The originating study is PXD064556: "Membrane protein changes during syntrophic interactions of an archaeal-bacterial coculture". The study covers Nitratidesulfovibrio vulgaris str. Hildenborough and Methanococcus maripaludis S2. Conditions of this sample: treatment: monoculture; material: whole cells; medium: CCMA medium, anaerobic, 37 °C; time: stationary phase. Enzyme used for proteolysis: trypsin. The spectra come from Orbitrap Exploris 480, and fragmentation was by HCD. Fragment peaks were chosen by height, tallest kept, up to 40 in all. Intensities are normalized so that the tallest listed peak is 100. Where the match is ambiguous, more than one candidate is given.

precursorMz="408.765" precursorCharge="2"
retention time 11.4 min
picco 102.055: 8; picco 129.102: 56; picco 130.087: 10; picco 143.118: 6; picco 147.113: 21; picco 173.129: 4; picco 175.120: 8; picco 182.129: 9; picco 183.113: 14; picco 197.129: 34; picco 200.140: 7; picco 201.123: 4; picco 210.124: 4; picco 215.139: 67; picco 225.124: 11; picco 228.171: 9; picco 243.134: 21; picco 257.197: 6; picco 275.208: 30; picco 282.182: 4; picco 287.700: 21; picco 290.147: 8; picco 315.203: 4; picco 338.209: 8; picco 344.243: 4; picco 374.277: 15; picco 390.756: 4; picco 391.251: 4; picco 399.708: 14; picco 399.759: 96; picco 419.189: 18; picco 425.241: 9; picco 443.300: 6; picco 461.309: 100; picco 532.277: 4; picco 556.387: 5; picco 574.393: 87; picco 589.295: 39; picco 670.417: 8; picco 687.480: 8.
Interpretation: ELLSVKK (prob. 99%)
Matched intensity: 79%
Cleavages seen: 6 of 6
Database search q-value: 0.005
Peaks accounted for:
  102.06 a1
  129.10 y1-H2O
  130.09 y1-NH3
  147.11 y1
  173.13 internal LS-CO
  183.11 internal LS-H2O
  201.12 internal LS
  215.14 a2
  225.12 b2-H2O
  228.17 internal VK
  243.13 b2
  257.20 y2-H2O
  275.21 y2
  287.70 y5 2+
  315.20 internal SVK
  338.21 b3-H2O
  344.24 y6 2+
  374.28 y3
  399.76 precursor-H2O 2+
  425.24 b4-H2O
  443.30 y4-H2O
  461.31 y4
  556.39 y5-H2O
  574.39 y5
  670.42 b6
  687.48 y6